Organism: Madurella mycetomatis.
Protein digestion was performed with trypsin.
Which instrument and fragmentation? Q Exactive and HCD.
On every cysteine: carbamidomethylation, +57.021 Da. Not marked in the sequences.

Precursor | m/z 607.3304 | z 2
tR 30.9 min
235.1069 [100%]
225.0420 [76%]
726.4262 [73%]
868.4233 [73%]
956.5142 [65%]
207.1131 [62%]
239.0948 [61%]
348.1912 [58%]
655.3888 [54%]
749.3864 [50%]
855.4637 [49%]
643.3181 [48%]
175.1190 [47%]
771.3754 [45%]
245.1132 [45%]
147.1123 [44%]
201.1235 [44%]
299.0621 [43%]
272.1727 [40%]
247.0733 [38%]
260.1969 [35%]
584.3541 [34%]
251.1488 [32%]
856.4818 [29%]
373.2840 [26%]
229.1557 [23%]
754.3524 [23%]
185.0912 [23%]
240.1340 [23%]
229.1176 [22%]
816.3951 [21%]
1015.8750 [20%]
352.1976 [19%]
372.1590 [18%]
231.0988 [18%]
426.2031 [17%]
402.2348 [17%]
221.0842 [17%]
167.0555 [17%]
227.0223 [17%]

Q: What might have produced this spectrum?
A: ASVTEAAAQLPR
Confidence: almost certain, 99%
Competing matches: none close

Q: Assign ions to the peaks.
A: 175.1190 -> y1 | 240.1340 -> b3-18 | 272.1727 -> y2 | 584.3541 -> y5 | 655.3888 -> y6 | 726.4262 -> y7 | 855.4637 -> y8 | 956.5142 -> y9

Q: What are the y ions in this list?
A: y1, y2, y5, y6, y7, y8 and y9.